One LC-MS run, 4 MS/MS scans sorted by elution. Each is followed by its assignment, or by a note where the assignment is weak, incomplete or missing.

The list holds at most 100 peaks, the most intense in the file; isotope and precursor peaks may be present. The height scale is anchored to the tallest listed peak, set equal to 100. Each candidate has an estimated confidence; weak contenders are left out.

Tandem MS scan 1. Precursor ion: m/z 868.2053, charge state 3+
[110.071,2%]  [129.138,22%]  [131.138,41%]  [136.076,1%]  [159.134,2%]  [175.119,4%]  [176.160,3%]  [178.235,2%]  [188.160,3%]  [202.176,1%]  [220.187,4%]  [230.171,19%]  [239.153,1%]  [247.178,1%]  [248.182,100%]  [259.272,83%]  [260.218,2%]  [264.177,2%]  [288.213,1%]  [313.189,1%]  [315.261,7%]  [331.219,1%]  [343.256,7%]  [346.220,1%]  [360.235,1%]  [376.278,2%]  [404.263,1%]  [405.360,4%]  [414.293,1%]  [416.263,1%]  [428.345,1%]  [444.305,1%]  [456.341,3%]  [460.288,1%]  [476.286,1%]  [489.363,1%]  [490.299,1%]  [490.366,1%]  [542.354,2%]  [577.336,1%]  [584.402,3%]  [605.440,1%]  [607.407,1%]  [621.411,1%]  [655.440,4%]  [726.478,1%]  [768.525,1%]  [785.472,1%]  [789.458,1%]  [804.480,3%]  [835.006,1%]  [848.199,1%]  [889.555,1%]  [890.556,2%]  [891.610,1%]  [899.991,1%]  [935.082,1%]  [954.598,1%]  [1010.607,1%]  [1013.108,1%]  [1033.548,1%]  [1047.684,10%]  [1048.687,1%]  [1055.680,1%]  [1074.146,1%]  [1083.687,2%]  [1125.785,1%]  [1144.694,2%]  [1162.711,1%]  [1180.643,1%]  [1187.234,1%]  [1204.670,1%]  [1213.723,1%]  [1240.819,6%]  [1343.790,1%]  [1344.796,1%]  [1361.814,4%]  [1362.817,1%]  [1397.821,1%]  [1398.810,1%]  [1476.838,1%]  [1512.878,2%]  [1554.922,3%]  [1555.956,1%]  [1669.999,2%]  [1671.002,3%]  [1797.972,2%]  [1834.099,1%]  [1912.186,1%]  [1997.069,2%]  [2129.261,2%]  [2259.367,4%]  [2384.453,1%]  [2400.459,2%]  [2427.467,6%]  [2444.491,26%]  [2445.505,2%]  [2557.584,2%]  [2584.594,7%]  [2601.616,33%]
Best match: (+229.16)-IIQALK(+229.16)DQADK(+229.16)ITLTSR via the M+1 peak
Estimated confidence: confident
Ion assignments: 129.138 reporter ion, 131.138 reporter ion, 175.119 y1, 230.171 cleaved tag, 315.261 a1, 343.256 b1, 428.345 a2, 456.341 b2, 476.286 y4, 577.336 y5, 584.402 b3, 655.440 b4, 768.525 b5, 1047.684 y7, 1048.687 y7 isotope, 1125.785 b6, 1144.694 y8-H2O, 1162.711 y8, 1240.819 b7, 1343.790 y10-H2O, 1344.796 y10-H2O isotope, 1361.814 y10, 1362.817 y10 isotope, 1476.838 y11, 1554.922 b10, 1834.099 y12, 1912.186 b11, 2129.261 y15-NH3, 2259.367 y16, 2427.467 b16, 2601.616 precursor

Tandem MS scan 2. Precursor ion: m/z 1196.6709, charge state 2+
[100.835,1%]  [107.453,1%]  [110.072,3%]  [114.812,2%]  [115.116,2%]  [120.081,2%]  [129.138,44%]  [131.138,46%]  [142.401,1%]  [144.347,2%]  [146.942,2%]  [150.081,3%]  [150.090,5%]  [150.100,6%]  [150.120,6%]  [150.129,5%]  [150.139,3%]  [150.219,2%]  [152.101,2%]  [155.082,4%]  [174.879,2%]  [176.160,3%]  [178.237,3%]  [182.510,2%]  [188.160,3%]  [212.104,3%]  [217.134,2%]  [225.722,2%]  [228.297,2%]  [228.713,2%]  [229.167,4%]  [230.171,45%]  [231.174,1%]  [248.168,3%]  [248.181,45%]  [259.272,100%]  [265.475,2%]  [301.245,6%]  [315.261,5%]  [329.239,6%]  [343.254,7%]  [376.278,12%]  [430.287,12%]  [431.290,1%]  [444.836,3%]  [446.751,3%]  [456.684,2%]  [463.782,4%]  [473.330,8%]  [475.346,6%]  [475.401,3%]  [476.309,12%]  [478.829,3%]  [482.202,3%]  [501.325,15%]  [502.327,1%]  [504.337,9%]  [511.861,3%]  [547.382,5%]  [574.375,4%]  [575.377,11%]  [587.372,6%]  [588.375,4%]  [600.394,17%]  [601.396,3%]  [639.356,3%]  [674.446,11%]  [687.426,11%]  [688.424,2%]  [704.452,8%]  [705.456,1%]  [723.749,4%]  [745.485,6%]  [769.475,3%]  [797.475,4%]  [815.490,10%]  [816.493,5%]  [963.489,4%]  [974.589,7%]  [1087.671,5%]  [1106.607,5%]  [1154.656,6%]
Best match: (+229.16)-LSAVSQPFLYGSFLM(+15.99)QK(+229.16) via the M+2 peak
Estimated confidence: confident
Ion assignments: 120.081 F immonium, 129.138 reporter ion, 131.138 reporter ion, 230.171 cleaved tag, 231.174 cleaved tag isotope, 315.261 a1, 343.254 b1, 376.278 y1, 430.287 b2, 431.290 b2 isotope, 473.330 a3, 501.325 b3, 502.327 b3 isotope, 504.337 y2, 587.372 y3-CH4SO, 588.375 y3-CH4SO isotope, 600.394 b4, 601.396 b4 isotope, 687.426 b5, 688.424 b5 isotope, 797.475 b6-H2O, 815.490 b6, 816.493 b6 isotope

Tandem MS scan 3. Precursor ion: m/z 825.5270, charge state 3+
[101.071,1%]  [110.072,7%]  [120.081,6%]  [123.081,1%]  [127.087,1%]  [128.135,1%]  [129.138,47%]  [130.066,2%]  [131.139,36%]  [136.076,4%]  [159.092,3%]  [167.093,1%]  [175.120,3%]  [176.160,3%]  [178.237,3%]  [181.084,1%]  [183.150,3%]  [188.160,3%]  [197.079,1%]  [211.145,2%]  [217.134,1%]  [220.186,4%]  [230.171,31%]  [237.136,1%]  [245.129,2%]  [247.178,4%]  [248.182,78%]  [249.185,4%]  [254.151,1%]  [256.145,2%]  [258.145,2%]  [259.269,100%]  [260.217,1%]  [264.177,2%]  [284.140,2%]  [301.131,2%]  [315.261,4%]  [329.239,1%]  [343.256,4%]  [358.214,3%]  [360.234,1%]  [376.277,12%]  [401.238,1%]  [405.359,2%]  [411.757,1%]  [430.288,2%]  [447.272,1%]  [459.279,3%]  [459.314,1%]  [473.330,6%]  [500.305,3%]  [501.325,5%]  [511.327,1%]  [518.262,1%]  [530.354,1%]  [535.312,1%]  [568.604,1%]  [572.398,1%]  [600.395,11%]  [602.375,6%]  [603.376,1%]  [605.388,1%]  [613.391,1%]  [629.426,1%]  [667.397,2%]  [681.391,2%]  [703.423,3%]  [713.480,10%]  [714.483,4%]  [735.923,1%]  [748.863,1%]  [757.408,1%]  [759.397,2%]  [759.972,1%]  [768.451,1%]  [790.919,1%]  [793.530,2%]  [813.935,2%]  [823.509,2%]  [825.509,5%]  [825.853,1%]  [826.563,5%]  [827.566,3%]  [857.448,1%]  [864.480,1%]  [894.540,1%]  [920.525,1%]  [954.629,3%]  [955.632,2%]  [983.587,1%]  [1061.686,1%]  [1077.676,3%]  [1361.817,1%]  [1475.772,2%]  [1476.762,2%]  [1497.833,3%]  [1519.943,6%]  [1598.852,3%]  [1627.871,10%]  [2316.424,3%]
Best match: (+229.16)-ISAVLLQPFLTK(+229.16)TPEK(+229.16) via the M+2 peak
Estimated confidence: probable
Ion assignments: 101.071 Q immonium, 120.081 F immonium, 128.135 reporter ion, 129.138 reporter ion, 131.139 reporter ion, 230.171 cleaved tag, 315.261 a1, 343.256 b1, 376.277 y1, 430.288 b2, 473.330 a3, 501.325 b3, 572.398 a4, 600.395 b4, 602.375 y3, 603.376 y3 isotope, 703.423 y4, 713.480 b5, 714.483 b5 isotope, 759.972 y9++, 954.629 b7, 955.632 b7 isotope

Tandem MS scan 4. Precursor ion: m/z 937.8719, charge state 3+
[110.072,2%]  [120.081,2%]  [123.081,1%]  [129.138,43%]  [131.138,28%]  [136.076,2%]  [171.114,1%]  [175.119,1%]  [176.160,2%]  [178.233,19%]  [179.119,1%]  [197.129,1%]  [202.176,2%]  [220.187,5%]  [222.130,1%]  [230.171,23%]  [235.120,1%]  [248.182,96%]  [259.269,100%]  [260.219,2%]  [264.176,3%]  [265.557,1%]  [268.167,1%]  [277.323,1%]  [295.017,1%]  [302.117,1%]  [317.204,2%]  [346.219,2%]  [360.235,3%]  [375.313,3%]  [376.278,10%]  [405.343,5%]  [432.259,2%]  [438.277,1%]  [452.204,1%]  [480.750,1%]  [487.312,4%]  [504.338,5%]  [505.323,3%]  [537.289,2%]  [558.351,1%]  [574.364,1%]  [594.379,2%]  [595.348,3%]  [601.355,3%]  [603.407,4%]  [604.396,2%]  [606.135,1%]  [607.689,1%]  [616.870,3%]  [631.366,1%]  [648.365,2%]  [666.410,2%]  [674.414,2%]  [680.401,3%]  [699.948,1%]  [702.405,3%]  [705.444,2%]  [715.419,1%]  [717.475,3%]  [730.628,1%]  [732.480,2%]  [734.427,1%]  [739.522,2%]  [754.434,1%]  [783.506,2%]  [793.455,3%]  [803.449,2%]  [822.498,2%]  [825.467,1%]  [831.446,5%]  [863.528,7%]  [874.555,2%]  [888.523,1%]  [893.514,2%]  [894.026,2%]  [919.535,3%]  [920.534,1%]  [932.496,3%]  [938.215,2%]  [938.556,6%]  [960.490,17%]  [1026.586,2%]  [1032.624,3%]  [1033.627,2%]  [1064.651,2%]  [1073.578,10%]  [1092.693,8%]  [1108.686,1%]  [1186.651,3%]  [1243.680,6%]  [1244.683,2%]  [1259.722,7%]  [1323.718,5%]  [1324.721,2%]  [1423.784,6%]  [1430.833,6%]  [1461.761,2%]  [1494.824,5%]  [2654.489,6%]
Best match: (+229.16)-K(+229.16)WGM(+15.99)TSSAVAATLLSDLVEK(+229.16) via the M+1 peak
Estimated confidence: likely
Other contenders: (+229.16)-K(+229.16)W(+15.99)GMTSSAVAATLLSDLVEK(+229.16) via the M+1 peak [unlikely]
Positional isomers that this scan does not fully resolve.
Ion assignments for the first candidate: 129.138 reporter ion, 131.138 reporter ion, 230.171 cleaved tag, 376.278 y1, 487.312 y2-H2O, 505.323 y2, 604.396 y3, 717.475 y4, 919.535 y6, 920.534 y6 isotope, 1032.624 y7, 1033.627 y7 isotope, 1259.722 b8-CH4SO, 1323.718 b8, 1324.721 b8 isotope

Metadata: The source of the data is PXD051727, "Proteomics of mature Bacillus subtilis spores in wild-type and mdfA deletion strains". Taxon: Bacillus subtilis PY79. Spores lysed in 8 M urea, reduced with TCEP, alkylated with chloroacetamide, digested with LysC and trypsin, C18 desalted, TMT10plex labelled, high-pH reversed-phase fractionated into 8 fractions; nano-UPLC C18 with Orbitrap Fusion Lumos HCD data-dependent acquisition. Sample conditions: strain: PY79; material: mature spores; extract: high pH reversed-phase peptide fraction; fraction: 8. Protein cleavage by trypsin.